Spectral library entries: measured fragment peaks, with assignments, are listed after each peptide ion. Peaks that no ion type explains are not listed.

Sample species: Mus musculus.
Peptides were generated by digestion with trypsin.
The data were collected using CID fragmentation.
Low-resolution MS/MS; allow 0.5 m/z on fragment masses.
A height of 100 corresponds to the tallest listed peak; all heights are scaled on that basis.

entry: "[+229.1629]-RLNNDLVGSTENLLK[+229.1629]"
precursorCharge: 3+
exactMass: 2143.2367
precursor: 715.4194
peak_mz: [421.98,772.18,489.40,885.47,376.29,828.29,528.01,706.14,478.51,602.42,699.43,599.94,650.28,641.51,490.40,1090.59,1054.53,556.56,377.27,1302.73,845.56,1091.62]
rel_int: [100,94,82,66,50,41,34,29,27,23,22,22,19,17,17,13,12,11,11,10,9,8]
label: ["b(5)(2+)","b(12)(2+)","y(2)","b(14)(2+)","y(1)","b(13)(2+)","b(7)(2+)","b(11)-H2O(2+)","b(6)(2+)","y(3)","y(4)-NH3 or a(4)","b(9)(2+)","b(10)(2+)","b(10)-H2O(2+)","y(2) isotope","y(8)","b(7)","b(8)(2+)","y(1) isotope","y(10)","y(5)","y(8) isotope"]
Certainty: 0.99

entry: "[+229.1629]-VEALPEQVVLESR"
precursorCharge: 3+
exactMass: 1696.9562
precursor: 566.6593
peak_mz: [597.65,548.12,528.76,718.74,654.28,603.15,642.17,504.22,498.82,391.11,262.09,702.09,762.34,604.17,643.12,415.84,703.25,830.34]
rel_int: [100,67,61,51,43,34,31,30,25,21,16,9,8,8,7,5,4,3]
label: ["b(9)(2+)","b(8)(2+)","y(9)(2+)","b(11)(2+)","b(10)(2+)","y(5)","b(4)","y(4)","b(7)(2+)","y(3)","y(2)","y(6)","b(12)(2+)","y(5) isotope","b(4) isotope","y(7)(2+)","y(6) isotope","y(7)"]
Certainty: 0.99